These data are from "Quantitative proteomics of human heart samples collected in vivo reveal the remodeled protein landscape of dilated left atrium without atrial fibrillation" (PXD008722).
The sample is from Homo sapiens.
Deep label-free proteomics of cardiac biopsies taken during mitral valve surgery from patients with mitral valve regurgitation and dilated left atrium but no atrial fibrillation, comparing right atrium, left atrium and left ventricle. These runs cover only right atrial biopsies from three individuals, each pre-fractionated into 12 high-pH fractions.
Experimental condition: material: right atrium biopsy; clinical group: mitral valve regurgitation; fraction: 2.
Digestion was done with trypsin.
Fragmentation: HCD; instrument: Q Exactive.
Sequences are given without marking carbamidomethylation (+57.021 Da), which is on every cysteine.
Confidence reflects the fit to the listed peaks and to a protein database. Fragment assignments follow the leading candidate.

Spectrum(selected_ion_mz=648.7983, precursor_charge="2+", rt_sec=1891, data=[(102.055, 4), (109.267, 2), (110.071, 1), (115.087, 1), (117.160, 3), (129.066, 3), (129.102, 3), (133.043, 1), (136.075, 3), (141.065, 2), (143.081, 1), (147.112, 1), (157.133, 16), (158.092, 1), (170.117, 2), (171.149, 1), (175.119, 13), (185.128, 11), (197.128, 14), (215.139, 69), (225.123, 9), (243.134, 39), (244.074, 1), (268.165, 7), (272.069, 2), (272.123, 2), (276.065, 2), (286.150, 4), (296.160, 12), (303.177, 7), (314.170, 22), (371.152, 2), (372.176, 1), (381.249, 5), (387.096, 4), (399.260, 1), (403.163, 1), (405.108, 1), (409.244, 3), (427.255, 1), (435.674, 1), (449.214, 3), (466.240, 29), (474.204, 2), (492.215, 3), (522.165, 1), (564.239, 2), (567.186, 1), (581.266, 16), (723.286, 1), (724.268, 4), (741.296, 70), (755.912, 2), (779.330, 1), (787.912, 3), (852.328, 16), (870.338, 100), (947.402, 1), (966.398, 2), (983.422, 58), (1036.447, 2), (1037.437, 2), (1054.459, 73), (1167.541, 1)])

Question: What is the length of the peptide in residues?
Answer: Its length is 10 residues.

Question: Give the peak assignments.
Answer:
mz,ion
175.119,y1
303.177,y2
466.240,y3
581.266,y4
741.296,y5
371.152,y5(2+)
870.338,y6
435.674,y6(2+)
983.422,y7
492.215,y7(2+)
1054.459,y8
1167.541,y9
243.134,b2
314.170,b3
427.255,b4
158.092,y1-NH3
286.150,y2-NH3
449.214,y3-NH3
564.239,y4-NH3
723.286,y5-H2O
724.268,y5-NH3
852.328,y6-H2O
966.398,y7-NH3
1036.447,y8-H2O
1037.437,y8-NH3
225.123,b2-H2O
296.160,b3-H2O
409.244,b4-H2O
102.055,a1
215.139,a2
399.260,a4
157.133,internal LA-CO
185.128,internal LA
276.065,internal CD
387.096,internal ECD-H2O
403.163,internal LEC
405.108,internal ECD
474.204,internal ALEC
567.186,internal CDYQ
133.043,imm(C(cam))
136.075,imm(Y)

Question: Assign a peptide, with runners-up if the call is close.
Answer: ELALECDYQR [99%]

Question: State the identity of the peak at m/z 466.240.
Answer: That's y3 at m/z 466.240, in other words the last 3 residues (YQR), charge 1+.

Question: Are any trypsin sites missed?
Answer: It has none.